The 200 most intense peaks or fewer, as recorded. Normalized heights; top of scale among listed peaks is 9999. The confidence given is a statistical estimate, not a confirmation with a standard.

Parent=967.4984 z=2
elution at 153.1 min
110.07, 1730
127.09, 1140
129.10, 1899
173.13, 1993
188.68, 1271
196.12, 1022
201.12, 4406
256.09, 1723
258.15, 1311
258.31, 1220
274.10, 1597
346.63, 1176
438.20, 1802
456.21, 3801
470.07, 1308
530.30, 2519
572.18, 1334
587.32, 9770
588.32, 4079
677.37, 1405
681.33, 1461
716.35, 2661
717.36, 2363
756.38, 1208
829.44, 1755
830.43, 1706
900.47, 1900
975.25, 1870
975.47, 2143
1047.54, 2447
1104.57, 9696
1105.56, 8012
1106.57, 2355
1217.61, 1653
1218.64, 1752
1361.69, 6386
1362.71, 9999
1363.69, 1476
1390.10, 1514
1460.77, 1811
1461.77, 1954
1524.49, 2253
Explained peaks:
530.30,y5
587.32,y6 +G
716.35,y7 +E
829.44,y8 +I
900.47,y9 +A
1047.54,y10 +F
1104.57,y11 +G
1361.69,y14 +GSL
1460.77,y15 +V
201.12,b2 +SI
258.15,b3 +G
830.43,b9
1218.64,b13
129.10,y1-H2O
456.21,b5-H2O
173.13,a2
256.09,GSE-H2O internal
274.10,GSE internal
588.32,y6 isotope
717.36,y7 isotope
1461.77,y15 isotope
Top hit: SIGSEVGSLGFAIEGPSQAK - 99%
Modifications: none
Formula: C84H136N22O30
Precursor error: +1.5 ppm
Matched intensity: 59%
Bond coverage: 11 of 19
Protein match: Filamin-B (FLNB, O75369)
Location: 574-593
Protein's organism: Homo sapiens

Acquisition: The analysed material came from Homo sapiens. Experimental condition: method: Q Exactive, LC-MS/MS. Peptide fragmentation: HCD.